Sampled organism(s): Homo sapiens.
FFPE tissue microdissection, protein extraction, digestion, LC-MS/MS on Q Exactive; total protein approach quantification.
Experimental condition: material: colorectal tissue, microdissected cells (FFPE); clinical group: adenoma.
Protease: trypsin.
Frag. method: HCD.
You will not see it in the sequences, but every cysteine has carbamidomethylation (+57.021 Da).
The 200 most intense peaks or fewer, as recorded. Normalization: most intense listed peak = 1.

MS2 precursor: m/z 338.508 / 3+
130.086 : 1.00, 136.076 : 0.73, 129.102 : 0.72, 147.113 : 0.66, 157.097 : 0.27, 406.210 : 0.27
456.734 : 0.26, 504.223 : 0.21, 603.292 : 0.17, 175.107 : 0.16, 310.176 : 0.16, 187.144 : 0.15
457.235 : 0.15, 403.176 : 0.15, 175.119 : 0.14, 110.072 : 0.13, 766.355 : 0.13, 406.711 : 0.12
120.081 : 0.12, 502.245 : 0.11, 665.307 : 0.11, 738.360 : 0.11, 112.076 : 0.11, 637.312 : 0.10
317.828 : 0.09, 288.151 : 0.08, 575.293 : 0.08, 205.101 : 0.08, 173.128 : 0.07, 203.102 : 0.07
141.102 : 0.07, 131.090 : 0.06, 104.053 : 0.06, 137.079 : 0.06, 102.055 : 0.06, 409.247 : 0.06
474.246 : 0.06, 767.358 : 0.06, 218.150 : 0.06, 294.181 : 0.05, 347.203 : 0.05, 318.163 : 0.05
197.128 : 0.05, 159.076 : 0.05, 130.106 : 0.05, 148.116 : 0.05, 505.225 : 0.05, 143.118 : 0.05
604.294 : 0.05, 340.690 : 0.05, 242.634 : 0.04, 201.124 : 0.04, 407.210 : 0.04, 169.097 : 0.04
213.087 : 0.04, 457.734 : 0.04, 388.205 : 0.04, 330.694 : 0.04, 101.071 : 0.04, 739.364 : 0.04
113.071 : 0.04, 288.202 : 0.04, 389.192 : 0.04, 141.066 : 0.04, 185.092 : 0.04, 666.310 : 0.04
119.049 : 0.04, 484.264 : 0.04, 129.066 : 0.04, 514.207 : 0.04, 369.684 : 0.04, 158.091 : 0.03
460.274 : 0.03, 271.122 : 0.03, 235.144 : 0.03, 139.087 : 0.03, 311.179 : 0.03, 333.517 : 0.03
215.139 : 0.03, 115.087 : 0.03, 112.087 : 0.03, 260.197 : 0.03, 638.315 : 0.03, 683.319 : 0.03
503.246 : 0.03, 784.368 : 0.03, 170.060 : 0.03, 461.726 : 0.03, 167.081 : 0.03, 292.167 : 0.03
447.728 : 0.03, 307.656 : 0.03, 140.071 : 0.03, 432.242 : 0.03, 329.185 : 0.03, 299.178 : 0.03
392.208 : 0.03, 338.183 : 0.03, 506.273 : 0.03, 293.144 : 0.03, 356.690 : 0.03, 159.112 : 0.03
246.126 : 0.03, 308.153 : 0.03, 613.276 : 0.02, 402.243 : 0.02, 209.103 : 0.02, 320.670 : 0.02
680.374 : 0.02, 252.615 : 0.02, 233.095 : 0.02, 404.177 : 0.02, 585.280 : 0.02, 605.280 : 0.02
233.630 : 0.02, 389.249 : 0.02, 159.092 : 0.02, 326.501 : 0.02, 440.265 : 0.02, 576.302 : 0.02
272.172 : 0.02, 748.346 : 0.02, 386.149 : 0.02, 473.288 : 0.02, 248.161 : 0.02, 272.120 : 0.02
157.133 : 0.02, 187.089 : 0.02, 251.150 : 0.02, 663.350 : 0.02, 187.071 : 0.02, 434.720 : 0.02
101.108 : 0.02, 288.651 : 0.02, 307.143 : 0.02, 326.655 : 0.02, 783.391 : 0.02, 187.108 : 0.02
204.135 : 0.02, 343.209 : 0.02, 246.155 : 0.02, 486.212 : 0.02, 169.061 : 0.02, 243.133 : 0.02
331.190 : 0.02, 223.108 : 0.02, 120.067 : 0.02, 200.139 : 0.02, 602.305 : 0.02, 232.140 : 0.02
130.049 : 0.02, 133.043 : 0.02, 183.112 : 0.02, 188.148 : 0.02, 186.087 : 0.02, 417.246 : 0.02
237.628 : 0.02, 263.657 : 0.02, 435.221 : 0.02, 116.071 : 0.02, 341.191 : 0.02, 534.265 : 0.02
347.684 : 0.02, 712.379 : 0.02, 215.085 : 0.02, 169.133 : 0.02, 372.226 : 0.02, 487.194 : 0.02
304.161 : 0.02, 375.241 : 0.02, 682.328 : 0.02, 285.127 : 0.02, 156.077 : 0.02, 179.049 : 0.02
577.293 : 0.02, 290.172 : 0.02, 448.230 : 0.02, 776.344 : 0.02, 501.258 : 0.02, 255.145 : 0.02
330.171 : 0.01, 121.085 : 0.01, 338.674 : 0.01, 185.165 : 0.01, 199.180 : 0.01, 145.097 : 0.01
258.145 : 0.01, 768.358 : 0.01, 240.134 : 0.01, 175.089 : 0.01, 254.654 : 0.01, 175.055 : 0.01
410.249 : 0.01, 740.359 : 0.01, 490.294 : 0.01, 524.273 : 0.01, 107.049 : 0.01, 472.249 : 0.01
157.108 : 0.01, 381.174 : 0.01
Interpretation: TTMRDVYK
Confidence in the match: near certain, 99%
Matched intensity: 51%
Protein: Rab GDP dissociation inhibitor beta (GDI2, P50395)
Location: 166-173
Residues whose order the peaks leave open: none
Ion assignments:
immonium K	101.11
immonium M	104.05
immonium R-NH3	112.09
y1-H2O	129.10
y1-NH3	130.09
y1-H2O isotope	130.11
y1-NH3 isotope	131.09
immonium Y	136.08
immonium Y isotope	137.08
y1	147.11
y1 isotope	148.12
a2	175.11
b2-H2O	185.09
b2	203.10
int. TM-CO	205.10
int. TM-H2O	215.09
int. TM	233.10
int. MR	288.15
y2-H2O	292.17
y2	310.18
y2 isotope	311.18
y5^2+	340.69
y5^2+ isotope	341.19
int. MRD	403.18
int. MRD isotope	404.18
y6^2+	406.21
y6^2+ isotope	406.71
y6^2+ 2nd isotope	407.21
y3	409.25
y3 isotope	410.25
y7-H2O^2+	447.73
y7-H2O^2+ isotope	448.23
y7^2+	456.73
y7^2+ isotope	457.24
y7^2+ 2nd isotope	457.73
int. MRDV	502.25
int. MRDV isotope	503.25
int. TMRD	504.22
int. TMRD isotope	505.23
y4	524.27
int. RDVY	534.27
y5-NH3	663.35
y5	680.37